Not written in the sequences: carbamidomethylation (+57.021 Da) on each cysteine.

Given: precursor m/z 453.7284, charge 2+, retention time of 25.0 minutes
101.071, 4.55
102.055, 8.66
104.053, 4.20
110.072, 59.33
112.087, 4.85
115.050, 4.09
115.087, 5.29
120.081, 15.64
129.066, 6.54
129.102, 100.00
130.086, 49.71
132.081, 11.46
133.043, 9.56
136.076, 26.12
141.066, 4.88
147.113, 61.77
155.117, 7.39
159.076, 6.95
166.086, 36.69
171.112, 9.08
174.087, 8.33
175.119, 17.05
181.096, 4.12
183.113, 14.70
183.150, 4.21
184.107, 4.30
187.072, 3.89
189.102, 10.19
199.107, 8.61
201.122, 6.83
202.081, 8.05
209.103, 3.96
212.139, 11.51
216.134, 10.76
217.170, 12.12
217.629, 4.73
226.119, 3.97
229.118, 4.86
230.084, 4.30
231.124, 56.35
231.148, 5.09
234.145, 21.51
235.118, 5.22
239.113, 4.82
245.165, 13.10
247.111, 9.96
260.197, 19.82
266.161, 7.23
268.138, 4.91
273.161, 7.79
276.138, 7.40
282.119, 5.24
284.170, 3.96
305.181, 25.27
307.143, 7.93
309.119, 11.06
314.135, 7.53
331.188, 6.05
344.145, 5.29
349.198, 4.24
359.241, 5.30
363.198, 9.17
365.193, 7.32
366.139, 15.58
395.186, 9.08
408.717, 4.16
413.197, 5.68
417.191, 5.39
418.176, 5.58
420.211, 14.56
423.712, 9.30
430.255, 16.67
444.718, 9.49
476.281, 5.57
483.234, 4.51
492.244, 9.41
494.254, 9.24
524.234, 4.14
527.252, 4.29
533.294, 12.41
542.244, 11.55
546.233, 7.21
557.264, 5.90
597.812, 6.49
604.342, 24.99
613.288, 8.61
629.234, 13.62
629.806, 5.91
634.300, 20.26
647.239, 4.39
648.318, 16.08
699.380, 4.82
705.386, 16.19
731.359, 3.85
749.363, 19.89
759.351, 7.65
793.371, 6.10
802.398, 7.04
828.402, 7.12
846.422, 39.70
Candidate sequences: {"KM[Oxidation]HEAFK": 0.95}
Modified residues: oxidation on M2
Chemical formula: C40H63N11O11S
Species: Mus musculus
Order taken from the database: K1-M2
Peaks accounted for: y1-H2O at 129.102, y1 at 147.113, immonium H at 110.072, y1-NH3 at 130.086, immonium F at 120.081, b4 at 542.244, b2-CH4SO at 212.139, prec-H2O²⁺ at 444.718, y4 at 494.254, b3-H2O at 395.186, immonium E at 102.055, b5 at 613.288, b5²⁺ at 307.143, b2 at 276.138, b3 at 413.197, b3-CH4SO at 349.198, immonium M at 104.053, b4-H2O at 524.234
Looks chimeric with: VM[Oxidation]KHPTDLDASK [z=3] - y2 at 234.145, b2 at 247.111, y3 at 305.181, y4 at 420.211, y5 at 533.294, y6 at 648.318, y8 at 846.422

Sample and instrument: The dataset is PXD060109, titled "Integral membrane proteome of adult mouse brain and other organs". Species of origin: Mus musculus. Label-free quantitative proteomics of integral membrane fractions from brain and other organs of adult wild-type mice, used to compare the abundance of calcium transport systems (PMCA, NCX, SERCA) across tissues. There is one run per tissue. Sample details: genotype: wild type; material: heart; extract: integral membrane fraction (carbonate-extracted); time: adult. The enzyme used for digestion was trypsin.